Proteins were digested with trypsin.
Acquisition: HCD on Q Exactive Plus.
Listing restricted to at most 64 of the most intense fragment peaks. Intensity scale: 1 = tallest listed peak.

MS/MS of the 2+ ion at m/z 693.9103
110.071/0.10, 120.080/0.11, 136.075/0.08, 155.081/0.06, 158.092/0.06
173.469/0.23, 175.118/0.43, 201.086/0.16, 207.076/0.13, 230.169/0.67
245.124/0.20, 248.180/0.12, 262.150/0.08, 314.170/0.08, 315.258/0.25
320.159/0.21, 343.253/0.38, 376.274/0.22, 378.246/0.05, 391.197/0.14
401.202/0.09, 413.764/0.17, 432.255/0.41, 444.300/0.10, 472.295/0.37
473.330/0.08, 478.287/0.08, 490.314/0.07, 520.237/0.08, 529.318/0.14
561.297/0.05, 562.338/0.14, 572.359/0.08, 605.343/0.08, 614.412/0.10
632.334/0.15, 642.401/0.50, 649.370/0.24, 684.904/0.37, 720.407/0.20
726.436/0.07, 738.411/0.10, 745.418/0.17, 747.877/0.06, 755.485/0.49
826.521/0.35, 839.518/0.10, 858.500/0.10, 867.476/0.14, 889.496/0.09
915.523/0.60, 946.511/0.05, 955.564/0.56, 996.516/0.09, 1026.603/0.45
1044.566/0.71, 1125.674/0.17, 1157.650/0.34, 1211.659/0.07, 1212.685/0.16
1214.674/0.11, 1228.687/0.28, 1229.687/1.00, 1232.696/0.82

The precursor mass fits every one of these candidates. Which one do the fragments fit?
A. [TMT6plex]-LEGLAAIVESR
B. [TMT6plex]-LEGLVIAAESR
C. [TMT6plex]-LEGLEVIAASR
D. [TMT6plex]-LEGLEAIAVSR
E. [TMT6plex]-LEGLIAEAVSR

Answer: E

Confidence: 99%
Fragment assignments: {"158.092": "y1-17", "175.118": "y1", "201.086": "int. AE", "230.169": "intact tag", "245.124": "y2-17", "262.150": "y2", "314.170": "int. IAE", "315.258": "a1", "343.253": "b1", "432.255": "y4", "444.300": "a2", "472.295": "b2", "529.318": "b3", "561.297": "y5", "632.334": "y6", "642.401": "b4", "684.904": "p-18^2", "745.418": "y7", "755.485": "b5", "826.521": "b6", "858.500": "y8", "915.523": "y9", "955.564": "b7", "1026.603": "b8", "1044.566": "y10", "1125.674": "b9"}